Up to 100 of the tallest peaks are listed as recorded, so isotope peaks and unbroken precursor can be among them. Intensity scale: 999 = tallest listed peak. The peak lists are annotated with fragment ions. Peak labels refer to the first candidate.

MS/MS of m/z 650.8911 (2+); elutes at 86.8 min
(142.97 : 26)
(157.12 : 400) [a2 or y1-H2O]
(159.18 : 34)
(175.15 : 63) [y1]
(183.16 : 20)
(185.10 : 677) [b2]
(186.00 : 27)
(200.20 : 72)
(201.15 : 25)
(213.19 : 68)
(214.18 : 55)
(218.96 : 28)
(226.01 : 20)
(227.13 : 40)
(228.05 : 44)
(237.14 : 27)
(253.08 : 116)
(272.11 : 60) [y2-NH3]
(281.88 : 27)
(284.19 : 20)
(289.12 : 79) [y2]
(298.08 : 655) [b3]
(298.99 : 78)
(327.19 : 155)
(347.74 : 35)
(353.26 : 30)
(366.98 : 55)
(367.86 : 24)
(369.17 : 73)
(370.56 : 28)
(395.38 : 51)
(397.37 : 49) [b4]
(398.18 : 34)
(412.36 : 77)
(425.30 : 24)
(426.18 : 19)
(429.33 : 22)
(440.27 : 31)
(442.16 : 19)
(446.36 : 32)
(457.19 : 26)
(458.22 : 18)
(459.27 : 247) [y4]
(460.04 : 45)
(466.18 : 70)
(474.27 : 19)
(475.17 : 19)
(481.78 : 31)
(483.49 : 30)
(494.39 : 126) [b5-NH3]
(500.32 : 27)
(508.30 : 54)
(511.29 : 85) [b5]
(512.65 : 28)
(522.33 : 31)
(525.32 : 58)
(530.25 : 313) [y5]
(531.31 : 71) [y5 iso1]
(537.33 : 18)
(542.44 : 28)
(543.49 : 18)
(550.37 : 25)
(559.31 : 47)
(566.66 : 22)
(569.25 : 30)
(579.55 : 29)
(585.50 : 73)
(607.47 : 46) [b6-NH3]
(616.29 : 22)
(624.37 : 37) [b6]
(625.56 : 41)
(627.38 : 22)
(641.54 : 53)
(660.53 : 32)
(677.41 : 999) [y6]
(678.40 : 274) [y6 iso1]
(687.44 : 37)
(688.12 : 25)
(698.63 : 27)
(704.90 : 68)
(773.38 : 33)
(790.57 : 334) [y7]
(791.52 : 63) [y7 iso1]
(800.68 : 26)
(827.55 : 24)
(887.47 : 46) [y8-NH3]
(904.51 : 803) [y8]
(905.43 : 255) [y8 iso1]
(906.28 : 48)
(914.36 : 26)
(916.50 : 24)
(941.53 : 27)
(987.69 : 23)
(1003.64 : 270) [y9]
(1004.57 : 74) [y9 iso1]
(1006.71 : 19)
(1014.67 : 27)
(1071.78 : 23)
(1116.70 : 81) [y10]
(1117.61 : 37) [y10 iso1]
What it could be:
- AILVNIFAGINR (confident, 99%)
PTMs: none
Formula: C60H101N17O15
Calculated monoisotopic mass: 1299.7663 Da
Precursor error: +1.0 ppm
Backbone bonds with an ion: 9 of 11
Source protein: Succinate--CoA ligase [ADP-forming] subunit beta (mtkA, A0A1S1P402)

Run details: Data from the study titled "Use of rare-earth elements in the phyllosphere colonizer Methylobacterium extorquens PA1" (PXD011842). Taxonomy: Methylorubrum extorquens PA1. Experimental condition: strain: PA1; material: bacterial cells. Digestion enzyme: trypsin. Instrument = Orbitrap Fusion; fragmentation = HCD. MS2 resolution: low (0.5 m/z tolerance).